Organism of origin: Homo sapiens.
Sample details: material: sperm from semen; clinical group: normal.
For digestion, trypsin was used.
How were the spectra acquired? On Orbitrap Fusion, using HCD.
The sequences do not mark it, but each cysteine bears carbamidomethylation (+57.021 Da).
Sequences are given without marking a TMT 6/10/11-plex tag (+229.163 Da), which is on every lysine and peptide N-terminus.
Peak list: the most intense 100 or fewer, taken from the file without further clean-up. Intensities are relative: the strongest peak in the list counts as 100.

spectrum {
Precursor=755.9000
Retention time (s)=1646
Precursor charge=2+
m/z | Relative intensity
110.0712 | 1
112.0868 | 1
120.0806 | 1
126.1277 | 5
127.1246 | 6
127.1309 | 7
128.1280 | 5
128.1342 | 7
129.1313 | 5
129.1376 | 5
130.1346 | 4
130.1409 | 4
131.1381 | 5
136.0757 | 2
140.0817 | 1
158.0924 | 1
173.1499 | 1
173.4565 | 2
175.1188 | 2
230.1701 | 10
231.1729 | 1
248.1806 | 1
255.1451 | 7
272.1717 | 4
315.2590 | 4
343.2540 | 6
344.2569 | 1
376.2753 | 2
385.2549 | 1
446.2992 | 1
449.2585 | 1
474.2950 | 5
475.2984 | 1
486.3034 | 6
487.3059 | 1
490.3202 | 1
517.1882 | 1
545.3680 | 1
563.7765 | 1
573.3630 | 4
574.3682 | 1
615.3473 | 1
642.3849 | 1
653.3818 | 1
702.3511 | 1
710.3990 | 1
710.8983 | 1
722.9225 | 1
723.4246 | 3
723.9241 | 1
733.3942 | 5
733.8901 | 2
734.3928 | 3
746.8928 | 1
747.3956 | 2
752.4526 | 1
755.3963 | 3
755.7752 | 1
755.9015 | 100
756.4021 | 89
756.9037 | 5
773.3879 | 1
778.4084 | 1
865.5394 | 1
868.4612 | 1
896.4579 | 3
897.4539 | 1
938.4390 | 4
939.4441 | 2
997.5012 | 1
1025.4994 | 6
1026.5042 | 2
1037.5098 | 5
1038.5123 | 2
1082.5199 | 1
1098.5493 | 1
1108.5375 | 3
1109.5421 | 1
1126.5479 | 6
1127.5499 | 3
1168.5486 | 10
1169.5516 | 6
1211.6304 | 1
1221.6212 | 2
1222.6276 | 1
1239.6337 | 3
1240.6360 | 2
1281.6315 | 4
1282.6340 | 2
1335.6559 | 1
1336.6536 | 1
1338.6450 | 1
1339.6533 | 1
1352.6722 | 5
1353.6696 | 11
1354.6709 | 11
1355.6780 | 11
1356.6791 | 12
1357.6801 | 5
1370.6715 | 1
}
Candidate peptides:
#1 LMVCYETLPR	0.99
Mods: only the fixed ones
Calculated monoisotopic mass: 1509.7886 Da
Precursor error: -2.1 ppm
Explained intensity: 80%
Bond coverage: 9 of 9
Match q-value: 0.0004
Source protein: Sperm-associated antigen 8 (SPAG8, Q99932)
Taxon: Homo sapiens
Residues whose order the peaks leave open: none
Ions assigned:
- imm R-NH3, 112.09
- reporter ion, 126.13
- reporter ion, 127.12
- reporter ion, 127.13
- reporter ion, 128.13
- reporter ion, 128.13
- reporter ion, 129.13
- reporter ion, 129.14
- reporter ion, 130.13
- reporter ion, 130.14
- reporter ion, 131.14
- imm Y, 136.08
- y1-NH3, 158.09
- y1, 175.12
- tag ion, 230.17
- tag ion iso1, 231.17
- y2-NH3, 255.15
- y2, 272.17
- a1, 315.26
- b1, 343.25
- b1 iso1, 344.26
- y3, 385.25
- a2, 446.30
- b2, 474.30
- b2 iso1, 475.30
- y4, 486.30
- y4 iso1, 487.31
- a3, 545.37
- b3, 573.36
- b3 iso1, 574.37
- y5, 615.35
- b4, 733.39
- b4 iso1, 734.39
- parent-H2O(2+), 746.89
- parent-NH3(2+), 747.40
- parent(2+), 755.90
- parent(2+) iso1, 756.40
- parent(2+) iso2, 756.90
- y6, 778.41
- a5, 868.46
- b5, 896.46
- b5 iso1, 897.45
- y7, 938.44
- y7 iso1, 939.44
- a6, 997.50
- b6, 1025.50
- b6 iso1, 1026.50
- y8, 1037.51
- y8 iso1, 1038.51
- a7, 1098.55
- b7-H2O, 1108.54
- b7-H2O iso1, 1109.54
- b7, 1126.55
- b7 iso1, 1127.55
- y9, 1168.55
- y9 iso1, 1169.55
- a8, 1211.63
- b8-H2O, 1221.62
- b8-H2O iso1, 1222.63
- b8, 1239.63
- b8 iso1, 1240.64